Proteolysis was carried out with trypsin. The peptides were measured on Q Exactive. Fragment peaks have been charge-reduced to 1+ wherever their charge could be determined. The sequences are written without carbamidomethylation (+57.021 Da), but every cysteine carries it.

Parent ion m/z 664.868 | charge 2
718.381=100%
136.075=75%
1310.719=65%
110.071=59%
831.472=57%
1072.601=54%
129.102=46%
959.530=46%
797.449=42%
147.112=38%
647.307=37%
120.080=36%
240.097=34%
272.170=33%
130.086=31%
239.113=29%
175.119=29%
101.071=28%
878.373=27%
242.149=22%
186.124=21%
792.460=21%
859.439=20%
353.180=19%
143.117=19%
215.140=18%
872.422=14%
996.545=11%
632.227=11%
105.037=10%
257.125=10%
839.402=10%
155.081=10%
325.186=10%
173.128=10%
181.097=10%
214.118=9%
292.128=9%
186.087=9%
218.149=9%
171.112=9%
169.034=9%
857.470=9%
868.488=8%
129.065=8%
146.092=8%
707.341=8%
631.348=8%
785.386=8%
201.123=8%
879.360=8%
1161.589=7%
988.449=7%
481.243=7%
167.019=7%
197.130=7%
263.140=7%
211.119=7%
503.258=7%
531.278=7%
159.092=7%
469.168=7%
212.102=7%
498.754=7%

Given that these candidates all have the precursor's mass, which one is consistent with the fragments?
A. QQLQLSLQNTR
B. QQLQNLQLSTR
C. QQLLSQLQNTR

A, sequence QQLQLSLQNTR. b and y ions that find a matching peak: 7 for A, 5 for B and 5 for C.

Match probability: 99%
Peak identities: 718.381 -> y6; 831.472 -> y7; 1072.601 -> y9; 959.530 -> y8; 240.097 -> b2-NH3; 239.113 -> b2-H2O; 175.119 -> y1; 101.071 -> a1; 353.180 -> b3-NH3; 257.125 -> b2; 631.348 -> y5; 481.243 -> b4-NH3